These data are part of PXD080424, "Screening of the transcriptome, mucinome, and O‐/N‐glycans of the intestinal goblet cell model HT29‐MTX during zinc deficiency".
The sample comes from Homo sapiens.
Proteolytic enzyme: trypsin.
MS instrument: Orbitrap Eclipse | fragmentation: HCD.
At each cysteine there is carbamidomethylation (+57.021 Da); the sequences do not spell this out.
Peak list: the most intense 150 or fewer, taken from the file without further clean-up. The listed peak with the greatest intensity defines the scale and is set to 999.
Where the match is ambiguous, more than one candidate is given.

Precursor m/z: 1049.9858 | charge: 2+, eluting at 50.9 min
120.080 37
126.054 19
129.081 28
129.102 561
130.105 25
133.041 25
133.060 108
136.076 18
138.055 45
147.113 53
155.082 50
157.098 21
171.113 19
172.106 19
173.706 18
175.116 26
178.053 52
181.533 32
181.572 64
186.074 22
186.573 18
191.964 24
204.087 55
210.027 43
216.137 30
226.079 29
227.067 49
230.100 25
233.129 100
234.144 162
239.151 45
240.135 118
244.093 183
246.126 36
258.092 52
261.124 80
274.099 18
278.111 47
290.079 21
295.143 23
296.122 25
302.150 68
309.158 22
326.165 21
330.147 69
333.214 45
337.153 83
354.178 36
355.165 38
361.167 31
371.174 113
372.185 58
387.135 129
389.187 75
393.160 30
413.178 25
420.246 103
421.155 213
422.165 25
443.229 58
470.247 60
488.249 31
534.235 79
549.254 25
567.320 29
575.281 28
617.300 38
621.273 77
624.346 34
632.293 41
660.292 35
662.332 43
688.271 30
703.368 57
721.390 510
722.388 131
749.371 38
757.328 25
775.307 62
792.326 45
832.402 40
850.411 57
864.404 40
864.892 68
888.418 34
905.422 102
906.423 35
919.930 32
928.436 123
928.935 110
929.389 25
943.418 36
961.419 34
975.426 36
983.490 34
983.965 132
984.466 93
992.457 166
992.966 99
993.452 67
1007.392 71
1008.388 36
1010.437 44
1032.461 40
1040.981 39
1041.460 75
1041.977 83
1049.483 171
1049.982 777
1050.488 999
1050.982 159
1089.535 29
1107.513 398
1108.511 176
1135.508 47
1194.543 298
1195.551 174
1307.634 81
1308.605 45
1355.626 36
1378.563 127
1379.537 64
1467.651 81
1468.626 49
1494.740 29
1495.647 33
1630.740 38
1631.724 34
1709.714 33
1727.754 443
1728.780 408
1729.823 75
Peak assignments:
- 120.080: immonium F
- 129.102: y1-H2O
- 130.105: y1-H2O M+1
- 136.076: immonium Y
- 147.113: y1
- 155.082: internal PG
- 216.137: y2-H2O
- 226.079: b2-H2O
- 227.067: b2-NH3
- 233.129: internal PY-CO
- 234.144: y2
- 244.093: b2
- 258.092: internal PC
- 261.124: internal PY
- 290.079: internal CE
- 302.150: internal PGF
- 333.214: y3
- 354.178: b3-H2O
- 355.165: b3-NH3
- 372.185: b3
- 387.135: internal PCE
- 420.246: y4
- 421.155: internal PYC
- 488.249: internal PGFSV
- 534.235: internal PYCI
- 567.320: y5
- 575.281: internal PGFSVS
- 621.273: internal PYCIS
- 624.346: y6
- 632.293: b5
- 703.368: y7-H2O
- 721.390: y7
- 722.388: y7 M+1
- 775.307: b6-NH3
- 792.326: b6
- 864.404: y15++
- 905.422: b7
- 906.423: b7 M+1
- 919.930: y16-NH3++
- 928.436: y16++
- 928.935: y16++ M+1
- 975.426: b8-NH3
- 983.965: y17-NH3++
- 984.466: y17-NH3++ M+1
- 992.457: b8
- 993.452: b8 M+1
- 1040.981: precursor-H2O++
- 1041.460: precursor-NH3++
- 1049.982: precursor++
- 1050.488: precursor++ M+1
- 1050.982: precursor++ M+2
- 1107.513: y10
- 1108.511: y10 M+1
- 1194.543: y11
- 1195.551: y11 M+1
- 1307.634: y12
- 1378.563: b11
- 1467.651: y13
- 1630.740: y14
- 1727.754: y15
Peptide: DQKPYCISPCEPGFSVSK
Match confidence: 0.99
Theoretical neutral mass: 2097.9500 Da; Bonds covered: 14 of 17; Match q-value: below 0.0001; Taxon: Homo sapiens; Measured neutral mass: 2097.957 Da; Order not fixed by the main ion series: D1-Q2, P9-E11